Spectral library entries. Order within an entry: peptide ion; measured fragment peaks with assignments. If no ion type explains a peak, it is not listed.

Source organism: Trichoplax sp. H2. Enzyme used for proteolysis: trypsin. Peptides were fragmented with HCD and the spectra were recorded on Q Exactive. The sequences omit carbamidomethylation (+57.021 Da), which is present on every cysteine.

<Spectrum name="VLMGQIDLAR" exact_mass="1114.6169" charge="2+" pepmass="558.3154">
<mz_values>84.04 86.10 88.04 101.07 104.05 175.12 185.16 213.16 246.16 317.13 359.24 474.26 587.35 715.40 755.40 772.43 903.47</mz_values>
<intensity_values>6 100 3 22 24 11 98 60 3 5 15 13 20 3 4 41 48</intensity_values>
<annotation>"Q-NH3 immonium" "L/I immonium" "D immonium" "Q immonium" "M immonium" "y1" "a2" "b2" "y2" "internal MGQ" "y3" "y4" "y5" "y6" "y7-NH3" "y7" "y8"</annotation>
</Spectrum>
ID confidence: 99%

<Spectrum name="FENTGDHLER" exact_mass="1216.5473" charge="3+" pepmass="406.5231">
<mz_values>74.06 84.04 86.10 87.06 88.04 102.06 110.07 120.08 175.12 188.10 216.10 249.12 277.65 304.16 335.17 414.20 417.25 554.30</mz_values>
<intensity_values>11 13 74 2 8 11 8 100 12 2 3 12 4 4 3 2 8 2</intensity_values>
<annotation>"T immonium" "E-H2O immonium" "L/I immonium" "N immonium" "D immonium" "E immonium" "H immonium" "F immonium" "y1" "internal NT-CO" "internal NT" "a2" "y4++" "y2" "y5++" "y7++" "y3" "y4"</annotation>
</Spectrum>
ID confidence: 99%